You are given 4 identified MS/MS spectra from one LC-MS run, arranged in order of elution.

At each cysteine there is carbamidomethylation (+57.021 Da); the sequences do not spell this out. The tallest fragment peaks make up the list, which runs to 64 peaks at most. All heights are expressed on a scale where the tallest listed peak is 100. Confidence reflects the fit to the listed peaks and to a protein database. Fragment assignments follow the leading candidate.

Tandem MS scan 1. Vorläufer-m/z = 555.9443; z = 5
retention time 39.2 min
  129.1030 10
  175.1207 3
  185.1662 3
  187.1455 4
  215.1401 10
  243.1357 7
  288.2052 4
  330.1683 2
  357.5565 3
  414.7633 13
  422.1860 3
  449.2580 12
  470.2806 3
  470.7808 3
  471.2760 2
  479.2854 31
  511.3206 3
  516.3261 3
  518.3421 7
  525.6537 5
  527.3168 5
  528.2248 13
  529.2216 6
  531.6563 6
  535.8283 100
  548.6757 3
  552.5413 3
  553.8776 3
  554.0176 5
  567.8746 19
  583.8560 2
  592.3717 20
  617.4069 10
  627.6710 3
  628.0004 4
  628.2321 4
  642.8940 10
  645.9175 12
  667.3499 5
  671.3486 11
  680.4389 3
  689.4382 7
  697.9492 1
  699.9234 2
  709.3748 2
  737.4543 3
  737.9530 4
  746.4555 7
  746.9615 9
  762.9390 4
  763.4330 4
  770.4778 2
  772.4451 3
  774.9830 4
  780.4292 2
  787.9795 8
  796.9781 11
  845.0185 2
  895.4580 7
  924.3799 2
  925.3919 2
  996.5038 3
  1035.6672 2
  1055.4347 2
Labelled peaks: y9++ = 535.8283, y8++ = 479.2854, y10++ = 592.3717, b10++ = 567.8746, y7++ = 414.7633, b12++ = 645.9175, b15++ = 796.9781, b11++ = 617.4069, int. TI = 215.1401, y11++ = 642.8940, b14++ isotope = 746.9615, b15-H2O++ = 787.9795, b9++ = 518.3421, b13++ = 689.4382, b14++ = 746.4555, int. IE = 243.1357, b15+++ = 531.6563, y9-NH3++ = 527.3168, int. TI-CO = 187.1455, b14-NH3++ = 737.9530, y14-NH3++ = 763.4330, y14-H2O++ = 762.9390, y8-H2O++ isotope = 470.7808, y1 = 175.1207, y8-H2O++ = 470.2806, b13-H2O++ = 680.4389, parent-NH3^5 = 552.5413, y9+++ = 357.5565, y12++ = 699.9234, y10-NH3++ = 583.8560, b9 = 1035.6672, b16-NH3++ = 845.0185
Rank 1: KIKDRLPLAVVGSNTIIEVNGKRVR, probability 0.90
Source protein: Septin-7 (SEPTIN7, Q16181)

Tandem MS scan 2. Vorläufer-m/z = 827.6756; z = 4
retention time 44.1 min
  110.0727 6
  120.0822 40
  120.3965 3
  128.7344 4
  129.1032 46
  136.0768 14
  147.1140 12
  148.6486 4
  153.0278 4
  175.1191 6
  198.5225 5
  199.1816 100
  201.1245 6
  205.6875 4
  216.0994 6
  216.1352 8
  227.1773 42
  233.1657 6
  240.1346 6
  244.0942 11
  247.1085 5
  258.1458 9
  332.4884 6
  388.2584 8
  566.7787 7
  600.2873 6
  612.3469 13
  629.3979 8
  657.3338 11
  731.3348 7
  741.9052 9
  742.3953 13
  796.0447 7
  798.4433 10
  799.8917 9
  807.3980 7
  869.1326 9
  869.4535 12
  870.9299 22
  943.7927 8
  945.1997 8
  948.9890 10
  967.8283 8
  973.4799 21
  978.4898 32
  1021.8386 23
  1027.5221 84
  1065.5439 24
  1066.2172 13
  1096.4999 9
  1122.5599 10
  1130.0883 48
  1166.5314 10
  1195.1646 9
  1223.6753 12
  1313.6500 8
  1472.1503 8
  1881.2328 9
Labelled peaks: a2 = 199.1816, y26+++ = 1027.5221, y19++ = 1130.0883, y1-H2O = 129.1032, b2 = 227.1773, imm. F = 120.0822, b17++ = 978.4898, imm. Y = 136.0768, y10++ = 612.3469, y10 = 1223.6753, y1 = 147.1140, int. NE = 244.0942, y13++ = 798.4433, y2-NH3 = 258.1458, y12++ = 741.9052, y5 = 629.3979, y3 = 388.2584, int. SI = 201.1245, imm. H = 110.0727, int. TN = 216.0994
Rank 1: LLFSNESEKPTTNSYLMQHQESIIQLQK with an M+1 precursor, probability 0.85; else something unlisted, probability 0.15
Source protein: Protein phosphatase Slingshot homolog 1 (SSH1, Q8WYL5)

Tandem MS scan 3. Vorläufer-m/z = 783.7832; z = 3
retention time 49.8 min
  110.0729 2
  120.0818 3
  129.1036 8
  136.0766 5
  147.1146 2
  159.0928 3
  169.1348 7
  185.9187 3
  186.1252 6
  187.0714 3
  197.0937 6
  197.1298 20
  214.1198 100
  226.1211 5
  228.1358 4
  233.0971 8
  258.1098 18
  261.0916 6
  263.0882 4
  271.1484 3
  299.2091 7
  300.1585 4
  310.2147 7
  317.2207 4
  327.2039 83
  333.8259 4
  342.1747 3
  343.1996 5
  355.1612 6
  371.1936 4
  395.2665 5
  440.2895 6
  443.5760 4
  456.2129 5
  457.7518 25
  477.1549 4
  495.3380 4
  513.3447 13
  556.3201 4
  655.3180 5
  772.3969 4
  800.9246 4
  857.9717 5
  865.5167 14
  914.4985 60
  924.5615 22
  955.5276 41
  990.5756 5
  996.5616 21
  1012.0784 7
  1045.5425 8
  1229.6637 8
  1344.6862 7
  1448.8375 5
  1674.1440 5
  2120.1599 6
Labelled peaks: b2 = 214.1198, b3 = 327.2039, y8 = 914.4985, y18++ = 955.5276, y8++ = 457.7518, int. PV = 197.1298, int. QE = 258.1098, y9 = 1045.5425, y1-H2O = 129.1036, y11 = 1229.6637, int. IPV = 310.2147, a3 = 299.2091, int. PV-CO = 169.1348, y19++ = 1012.0784, y12 = 1344.6862, b2-NH3 = 197.0937, a2 = 186.1252, b4 = 440.2895, int. PQE = 355.1612, int. PQET = 456.2129, int. PQ = 226.1211, int. NI = 228.1358, int. ADAL = 371.1936, y15++ = 800.9246, int. DAL = 300.1585, int. AD = 187.0714, y1 = 147.1146
Rank 1: VNIIPVIGKADALMPQETQALK, probability 0.90
Source protein: Septin-1 (SEPTIN1, Q8WYJ6)

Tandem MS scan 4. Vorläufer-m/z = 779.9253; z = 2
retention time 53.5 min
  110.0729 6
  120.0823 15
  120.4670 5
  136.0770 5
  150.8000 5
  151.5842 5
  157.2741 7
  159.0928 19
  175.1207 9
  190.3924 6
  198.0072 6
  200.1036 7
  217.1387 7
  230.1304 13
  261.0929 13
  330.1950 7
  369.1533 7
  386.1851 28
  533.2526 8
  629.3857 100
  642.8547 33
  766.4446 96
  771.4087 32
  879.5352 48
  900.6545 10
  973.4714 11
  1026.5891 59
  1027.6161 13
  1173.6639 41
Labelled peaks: y5 = 629.3857, y6 = 766.4446, y8 = 1026.5891, y7 = 879.5352, y9 = 1173.6639, y10-NH3++ = 642.8547, parent-NH3++ = 771.4087, b3 = 386.1851, imm. W = 159.0928, imm. F = 120.0823, a2 = 230.1304, y1 = 175.1207, b4 = 533.2526, b3-NH3 = 369.1533, int. AQ = 200.1036, imm. H = 110.0729
Rank 1: WAQFFIHPLMIR, probability 0.99
Source protein: Nardilysin (NRDC, O43847)

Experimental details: In terms of species, the sample is from Homo sapiens. The protease here was trypsin. The method of fragmentation was HCD.